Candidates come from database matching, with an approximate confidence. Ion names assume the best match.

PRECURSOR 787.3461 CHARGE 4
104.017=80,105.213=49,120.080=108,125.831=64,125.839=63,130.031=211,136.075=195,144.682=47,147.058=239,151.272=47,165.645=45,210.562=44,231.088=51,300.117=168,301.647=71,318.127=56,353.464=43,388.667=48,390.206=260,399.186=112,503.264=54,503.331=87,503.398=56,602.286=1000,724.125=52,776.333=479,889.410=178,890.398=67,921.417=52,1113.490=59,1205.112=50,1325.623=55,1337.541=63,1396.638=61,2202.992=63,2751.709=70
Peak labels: 602.286 = y5, 776.333 = y6, 390.206 = y3, 136.075 = immonium Y, 889.410 = y7, 300.117 = b3-H2O, 399.186 = b4-H2O, 120.080 = immonium F, 301.647 = y5^2+, 1113.490 = y18^2+, 318.127 = b3, 921.417 = b8, 388.667 = y6^2+
Peptide matches:
- ESTVFEDLSDEAERDEYELLC[Propionamide]PDNTR (confidence 0.40)
Observed mass: 3145.355 Da

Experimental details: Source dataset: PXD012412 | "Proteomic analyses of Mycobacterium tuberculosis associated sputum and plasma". The study covers Mycobacterium tuberculosis and Homo sapiens. Conditions of this sample: extract: FASP tryptic digest. Proteins were subjected to digestion with trypsin. Spectra were acquired by HCD fragmentation; the instrument was Q Exactive.